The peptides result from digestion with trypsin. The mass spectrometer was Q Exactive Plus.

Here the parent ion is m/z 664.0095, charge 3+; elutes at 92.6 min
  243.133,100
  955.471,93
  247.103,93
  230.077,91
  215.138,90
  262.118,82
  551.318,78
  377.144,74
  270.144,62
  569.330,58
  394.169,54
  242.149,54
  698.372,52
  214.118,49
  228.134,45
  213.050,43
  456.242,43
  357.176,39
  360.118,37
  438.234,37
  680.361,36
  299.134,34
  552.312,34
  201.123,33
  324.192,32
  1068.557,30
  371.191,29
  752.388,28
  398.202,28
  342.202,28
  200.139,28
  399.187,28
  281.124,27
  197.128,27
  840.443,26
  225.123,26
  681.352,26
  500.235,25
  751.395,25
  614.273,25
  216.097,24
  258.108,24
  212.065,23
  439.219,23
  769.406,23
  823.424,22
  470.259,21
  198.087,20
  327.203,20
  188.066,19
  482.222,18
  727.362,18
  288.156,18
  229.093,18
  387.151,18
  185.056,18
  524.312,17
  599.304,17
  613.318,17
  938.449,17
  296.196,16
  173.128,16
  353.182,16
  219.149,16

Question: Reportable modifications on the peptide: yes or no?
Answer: No modifications to list.

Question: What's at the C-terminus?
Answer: N (asparagine).

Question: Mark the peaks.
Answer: 247.103 -> y2+ +NN; 394.169 -> y3+ +F; 243.133 -> b2+ +EL; 342.202 -> b3+ +V; 456.242 -> b4+ +N; 569.330 -> b5+ +L; 698.372 -> b6+ +E; 769.406 -> b7+ +A; 840.443 -> b8+ +A; 955.471 -> b9+ +D; 1068.557 -> b10+ +I; 229.093 -> y2-H2O+; 230.077 -> y2-NH3+; 377.144 -> y3-NH3+; 225.123 -> b2-H2O+; 324.192 -> b3-H2O+; 438.234 -> b4-H2O+; 439.219 -> b4-NH3+; 551.318 -> b5-H2O+; 680.361 -> b6-H2O+; 681.352 -> b6-NH3+; 751.395 -> b7-H2O+; 752.388 -> b7-NH3+; 823.424 -> b8-NH3+; 938.449 -> b9-NH3+; 215.138 -> a2+; 173.128 -> internal TV-CO; 198.087 -> internal QS-H2O; 200.139 -> internal NL-CO; 201.123 -> internal TV; 214.118 -> internal VN; 216.097 -> internal QS; 228.134 -> internal NL; 242.149 -> internal LQ; 258.108 -> internal AAD; 262.118 -> internal FN; 270.144 -> internal STV-H2O; 288.156 -> internal STV; 327.203 -> internal LVN; 357.176 -> internal NLE; 371.191 -> internal AADI; 387.151 -> internal EAAD; 470.259 -> internal DILQ

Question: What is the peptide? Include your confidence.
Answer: ELVNLEAADILQSTVFNN
Match confidence: firm

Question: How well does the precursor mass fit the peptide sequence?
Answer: With a calculated m/z of 664.0091, the error comes to +0.6 ppm.